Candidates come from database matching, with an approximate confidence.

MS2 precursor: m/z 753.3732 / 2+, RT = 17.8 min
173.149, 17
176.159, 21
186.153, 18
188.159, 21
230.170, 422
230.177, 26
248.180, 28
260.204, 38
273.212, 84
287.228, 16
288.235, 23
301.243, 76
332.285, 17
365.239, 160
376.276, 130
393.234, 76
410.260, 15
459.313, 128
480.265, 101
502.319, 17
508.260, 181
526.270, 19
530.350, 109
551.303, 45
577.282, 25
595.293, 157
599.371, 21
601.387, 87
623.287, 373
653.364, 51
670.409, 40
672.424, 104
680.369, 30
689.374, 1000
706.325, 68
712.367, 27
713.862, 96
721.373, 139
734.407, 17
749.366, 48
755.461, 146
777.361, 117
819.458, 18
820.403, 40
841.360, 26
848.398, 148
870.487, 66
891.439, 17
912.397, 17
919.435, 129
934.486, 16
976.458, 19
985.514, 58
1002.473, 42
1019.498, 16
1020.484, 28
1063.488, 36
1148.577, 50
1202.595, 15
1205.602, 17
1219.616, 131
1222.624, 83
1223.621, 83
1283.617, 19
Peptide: [TMT6plex]-YDDM[Oxidation]AAAM[Oxidation]K[TMT6plex] (75%); or [TMT6plex]-YDDM[Oxidation]ASAMK[TMT6plex] (25%)
Observed mass: 1504.732 Da
Peak annotations for the leading candidate:
230.170: whole tag
365.239: a1
376.276: y1
393.234: b1
459.313: y2-CH4SO
480.265: a2
508.260: b2
530.350: y3-CH4SO
595.293: a3
601.387: y4-CH4SO
623.287: b3
672.424: y5-CH4SO
706.325: b4-CH4SO
721.373: parent-CH4SO^2
777.361: b5-CH4SO
819.458: y6-CH4SO
841.360: b5
848.398: b6-CH4SO
912.397: b6
919.435: b7-CH4SO
934.486: y7-CH4SO

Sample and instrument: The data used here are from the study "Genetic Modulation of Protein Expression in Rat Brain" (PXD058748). Source organism: Rattus norvegicus. Experimental condition: material: whole brain. Cleavage enzyme: trypsin. The measurements used Orbitrap Fusion as the mass spectrometer and HCD for fragmentation.